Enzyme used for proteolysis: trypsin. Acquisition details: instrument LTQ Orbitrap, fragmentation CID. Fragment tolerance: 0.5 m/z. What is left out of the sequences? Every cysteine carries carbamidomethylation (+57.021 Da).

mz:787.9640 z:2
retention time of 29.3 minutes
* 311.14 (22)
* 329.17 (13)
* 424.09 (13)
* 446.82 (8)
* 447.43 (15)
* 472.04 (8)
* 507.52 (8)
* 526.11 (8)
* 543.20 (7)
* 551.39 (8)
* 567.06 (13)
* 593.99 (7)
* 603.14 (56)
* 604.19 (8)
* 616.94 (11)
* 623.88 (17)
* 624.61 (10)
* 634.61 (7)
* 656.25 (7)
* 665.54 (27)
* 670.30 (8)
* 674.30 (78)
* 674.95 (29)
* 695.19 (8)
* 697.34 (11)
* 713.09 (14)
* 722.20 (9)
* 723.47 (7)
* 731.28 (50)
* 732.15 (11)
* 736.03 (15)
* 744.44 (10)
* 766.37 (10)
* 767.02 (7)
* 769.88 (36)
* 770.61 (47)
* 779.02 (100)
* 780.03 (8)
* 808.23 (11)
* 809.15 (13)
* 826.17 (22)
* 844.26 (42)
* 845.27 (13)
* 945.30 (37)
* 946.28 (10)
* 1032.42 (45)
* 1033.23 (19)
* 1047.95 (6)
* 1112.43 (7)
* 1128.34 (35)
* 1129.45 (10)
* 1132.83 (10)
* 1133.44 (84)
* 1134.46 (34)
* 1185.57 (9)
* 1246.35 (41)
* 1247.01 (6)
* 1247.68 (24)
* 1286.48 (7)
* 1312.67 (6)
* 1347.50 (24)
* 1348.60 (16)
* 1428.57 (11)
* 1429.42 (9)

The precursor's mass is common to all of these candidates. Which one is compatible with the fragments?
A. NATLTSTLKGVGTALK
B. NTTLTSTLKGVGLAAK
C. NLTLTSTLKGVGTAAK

Option C: NLTLTSTLKGVGTAAK. Looking at matched b and y ions, we get 3 for A, 3 for B and 18 for C.

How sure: very high
What each peak is: {"311.14": "b3-H2O", "329.17": "b3", "424.09": "b4-H2O", "446.82": "y5", "507.52": "y11-H2O++", "526.11": "b5-NH3", "543.20": "b5", "567.06": "y12++", "603.14": "y7", "604.19": "y7 isotope", "623.88": "y13++", "674.30": "y14++", "713.09": "b7-H2O", "731.28": "y8 or b7", "779.02": "p-H2O++", "826.17": "b8-H2O or y9-H2O", "844.26": "y9 or b8", "945.30": "y10", "946.28": "y10 isotope", "1032.42": "y11", "1033.23": "y11 isotope", "1128.34": "b11", "1129.45": "b11 isotope", "1133.44": "y12", "1134.46": "y12 isotope", "1185.57": "b12", "1246.35": "y13", "1286.48": "b13", "1347.50": "y14", "1348.60": "y14 isotope", "1428.57": "b15", "1429.42": "b15 isotope"}